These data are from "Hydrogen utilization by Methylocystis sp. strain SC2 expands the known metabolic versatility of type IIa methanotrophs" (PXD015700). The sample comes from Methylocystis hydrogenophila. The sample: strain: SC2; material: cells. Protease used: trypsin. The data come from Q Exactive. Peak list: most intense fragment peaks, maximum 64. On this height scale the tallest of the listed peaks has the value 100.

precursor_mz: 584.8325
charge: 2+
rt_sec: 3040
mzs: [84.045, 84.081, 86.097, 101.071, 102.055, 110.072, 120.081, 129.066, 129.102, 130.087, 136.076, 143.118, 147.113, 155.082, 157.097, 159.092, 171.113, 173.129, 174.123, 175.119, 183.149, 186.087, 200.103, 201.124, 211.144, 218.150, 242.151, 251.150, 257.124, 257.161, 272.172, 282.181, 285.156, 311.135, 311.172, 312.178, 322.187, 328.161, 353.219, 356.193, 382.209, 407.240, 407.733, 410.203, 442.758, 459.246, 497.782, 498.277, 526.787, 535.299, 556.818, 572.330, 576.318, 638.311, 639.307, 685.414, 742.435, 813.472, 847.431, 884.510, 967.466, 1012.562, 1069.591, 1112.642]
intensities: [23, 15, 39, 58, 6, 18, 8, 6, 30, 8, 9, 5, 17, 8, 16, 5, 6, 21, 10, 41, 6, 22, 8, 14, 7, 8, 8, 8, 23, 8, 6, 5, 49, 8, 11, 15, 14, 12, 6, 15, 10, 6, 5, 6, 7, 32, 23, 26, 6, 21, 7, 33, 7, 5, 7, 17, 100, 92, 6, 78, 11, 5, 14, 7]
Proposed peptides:
1) VGQAAGLIFHR, probability 99%
Mass error: -0.7 ppm; Intensity explained: 78%; Cleavages seen: 10 of 10; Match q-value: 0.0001; Protein: Phosphoglucosamine mutase (glmM, A0ABX6EL20); Location: 27-37; Order not fixed by the main ion series: none
Annotated peaks: 742.435 (y6), 813.472 (y7), 884.510 (y8), 101.071 (Imm-Q), 285.156 (b3), 175.119 (y1), 86.097 (Imm-L/I), 572.330 (y4), 459.246 (y3), 129.102 (a2), 498.277 (y9-17^2), 257.124 (internal GQA), 84.045 (Imm-Q-17), 497.782 (b10^2), 186.087 (internal GQ), 535.299 (y10^2), 110.072 (Imm-H), 685.414 (y5), 157.097 (b2), 356.193 (b4), 312.178 (y2), 1069.591 (y10), 328.161 (internal GQAA), 120.081 (Imm-F), 200.103 (internal QA), 257.161 (a3), 242.151 (internal AGL), 442.758 (y8^2), 576.318 (p-17^2), 171.113 (internal GL), 526.787 (y10-17^2), 410.203 (b5-17), 129.066 (internal AG), 407.240 (y7^2), 143.118 (internal GL-28), 1012.562 (y9)